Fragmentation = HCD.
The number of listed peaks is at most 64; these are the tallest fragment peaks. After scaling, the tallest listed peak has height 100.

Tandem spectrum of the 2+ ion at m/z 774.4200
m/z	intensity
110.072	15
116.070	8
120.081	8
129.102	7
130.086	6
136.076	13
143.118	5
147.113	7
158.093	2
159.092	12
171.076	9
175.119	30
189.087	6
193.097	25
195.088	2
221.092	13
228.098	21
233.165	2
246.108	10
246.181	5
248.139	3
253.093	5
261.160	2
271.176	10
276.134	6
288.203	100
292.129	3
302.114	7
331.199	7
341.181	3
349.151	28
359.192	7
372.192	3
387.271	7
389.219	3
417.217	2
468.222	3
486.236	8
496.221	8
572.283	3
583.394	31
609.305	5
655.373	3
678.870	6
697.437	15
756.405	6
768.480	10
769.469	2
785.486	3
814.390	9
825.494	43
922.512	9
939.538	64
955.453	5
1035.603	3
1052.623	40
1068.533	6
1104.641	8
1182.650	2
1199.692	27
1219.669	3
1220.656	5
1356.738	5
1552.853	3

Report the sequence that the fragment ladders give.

A precursor at m/z 774.4200 with charge 2+ means a neutral mass of 1546.825 Da.

Beginning at water plus a proton (19.018), read the y ions from the C-terminus:
y1 175.119: +156.101 = R
y2 288.203: +113.084 = L/I
y3 387.271: +99.068 = V
y5 583.394: +196.123 = maybe P + V; order not shown
y6 697.437: +114.043 = N
y7 768.480: +71.043 = A
y8 825.494: +57.014 = G
y9 939.538: +114.044 = N
y10 1052.623: +113.085 = L/I
y11 1199.692: +147.069 = F
From the last y ion to the whole peptide (MH+): 348.14 = an unresolved gap

b series, read from the N-terminus, starting from a proton (1.007):
b2 221.092: +220.085 = maybe G + Y; order not shown
b3 349.151: +128.059 = Q
b4 496.221: +147.070 = F
b5 609.305: +113.084 = L/I

Result: [220.085]QFLNGAN[196.123]VLR, incomplete where a mass is shown. Leu and Ile weigh the same, so both are written L.

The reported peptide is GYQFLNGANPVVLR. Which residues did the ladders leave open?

- GY: calculated 220.085, observed 220.085
- PV: calculated 196.121, observed 196.123
The peptide's calculated mass is 1546.826 Da.

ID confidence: secure, 99%
What each peak is: 288.203 y2 | 939.538 y9 | 825.494 y8 | 1052.623 y10 | 583.394 y5 | 175.119 y1 | 349.151 b3 | 1199.692 y11 | 193.097 a2 | 697.437 y6 | 136.076 Imm-Y | 221.092 b2 | 271.176 y2-NH3 | 768.480 y7 | 922.512 y9-NH3 | 496.221 b4 | 120.081 Imm-F | 387.271 y3 | 276.134 internal QF | 609.305 b5 | 468.222 a4 | 248.139 internal QF-CO | 1035.603 y10-NH3 | 389.219 internal QFL | 292.129 internal YQ | 233.165 internal FL-CO | 158.093 y1-NH3 | 261.160 internal FL